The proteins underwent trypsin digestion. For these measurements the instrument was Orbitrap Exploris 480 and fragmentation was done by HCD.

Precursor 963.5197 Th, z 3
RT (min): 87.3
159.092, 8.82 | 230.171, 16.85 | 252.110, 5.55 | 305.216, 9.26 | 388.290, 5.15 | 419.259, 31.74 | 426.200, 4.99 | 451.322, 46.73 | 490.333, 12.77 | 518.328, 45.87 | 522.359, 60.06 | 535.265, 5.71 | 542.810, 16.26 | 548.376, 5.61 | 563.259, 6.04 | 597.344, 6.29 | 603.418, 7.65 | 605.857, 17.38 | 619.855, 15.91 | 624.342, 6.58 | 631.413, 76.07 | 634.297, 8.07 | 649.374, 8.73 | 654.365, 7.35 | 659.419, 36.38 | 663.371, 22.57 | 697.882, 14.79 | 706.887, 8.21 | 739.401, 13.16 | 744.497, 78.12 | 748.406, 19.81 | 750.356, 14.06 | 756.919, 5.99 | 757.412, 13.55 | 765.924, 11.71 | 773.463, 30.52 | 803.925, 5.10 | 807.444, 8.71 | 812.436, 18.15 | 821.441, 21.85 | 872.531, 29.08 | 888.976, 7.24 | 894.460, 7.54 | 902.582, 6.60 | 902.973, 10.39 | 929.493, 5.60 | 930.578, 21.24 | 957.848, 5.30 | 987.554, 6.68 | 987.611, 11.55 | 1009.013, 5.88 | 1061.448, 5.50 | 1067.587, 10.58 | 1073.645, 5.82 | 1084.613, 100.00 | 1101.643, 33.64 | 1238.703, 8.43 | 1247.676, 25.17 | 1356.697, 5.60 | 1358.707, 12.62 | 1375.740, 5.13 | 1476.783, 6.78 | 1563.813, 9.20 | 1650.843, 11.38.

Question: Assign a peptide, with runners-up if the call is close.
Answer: [TMTpro]-NVIIWGNHSSTQYPDVNHAK[TMTpro]
Probability correct: 0.99

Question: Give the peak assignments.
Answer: {"immonium W": 159.092, "int NH": 252.110, "cleaved tag": 305.216, "b1+": 419.259, "int PDVN": 426.200, "y1+": 451.322, "a2+": 490.333, "b2+": 518.328, "y2+": 522.359, "y7++": 542.810, "int PDVNH": 563.259, "a3+": 603.418, "b8++": 619.855, "y8++": 624.342, "b3+": 631.413, "int PDVNHA": 634.297, "b9-H2O++": 654.365, "y3+": 659.419, "b9++": 663.371, "b10-H2O++": 697.882, "b10++": 706.887, "b4+": 744.497, "b11-H2O++": 748.406, "b11++": 757.412, "y4+": 773.463, "b12-H2O++": 812.436, "b12++": 821.441, "y5+": 872.531, "y13++": 894.460, "a5+": 902.582, "b13++": 902.973, "b5+": 930.578, "prec-NH3+++": 957.848, "y6+": 987.554, "b15++": 1009.013, "y7-NH3+": 1067.587, "a7+": 1073.645, "y7+": 1084.613, "b7+": 1101.643, "b8+": 1238.703, "y8+": 1247.676, "y9-NH3+": 1358.707, "y9+": 1375.740, "y10+": 1476.783, "y11+": 1563.813, "y12+": 1650.843}

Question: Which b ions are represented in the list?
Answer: b1, b2, b3, b4, b5, b7, b8, b9, b10, b11, b12, b13 and b15.

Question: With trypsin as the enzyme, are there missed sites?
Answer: None present.

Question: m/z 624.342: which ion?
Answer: The signal at m/z 624.342 is annotated y8++: the last 8 residues (YPDVNHAK), charge 2+.

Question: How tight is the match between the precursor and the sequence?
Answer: Theory gives m/z 963.5148; the error is then +5.1 ppm.